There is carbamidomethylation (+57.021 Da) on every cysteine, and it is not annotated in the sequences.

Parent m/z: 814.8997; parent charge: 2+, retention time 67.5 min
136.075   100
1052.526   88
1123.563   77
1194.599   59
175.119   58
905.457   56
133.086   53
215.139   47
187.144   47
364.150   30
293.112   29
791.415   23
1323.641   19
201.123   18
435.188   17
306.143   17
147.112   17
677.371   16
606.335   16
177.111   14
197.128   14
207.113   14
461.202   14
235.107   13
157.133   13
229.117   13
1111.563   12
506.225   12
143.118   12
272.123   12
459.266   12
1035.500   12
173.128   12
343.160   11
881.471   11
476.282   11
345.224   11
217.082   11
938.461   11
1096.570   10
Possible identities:
- AAYEAAFNNAFNAVR (99%)
Modifications: none; Theoretical neutral mass: 1627.7743 Da; Precursor mass error: +6.5 ppm; Cleavages seen: 11 of 14; Order taken from the database: A1-Y3, A13-V14
Fragment annotation: 136.08 [Y immonium], 1052.53 [y9], 1123.56 [y10], 1194.60 [y11], 175.12 [y1], 905.46 [y8], 364.15 [int AYE], 293.11 [int YE], 791.42 [y7], 1323.64 [y12], 435.19 [b4], 306.14 [b3], 677.37 [y6], 606.34 [y5], 207.11 [int AY-CO], 235.11 [int AY], 506.23 [b5], 272.12 [int EAA], 459.27 [y4], 1035.50 [y9-NH3], 345.22 [y3]

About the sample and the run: Peptides were generated by digestion with trypsin. Data acquired on Q Exactive.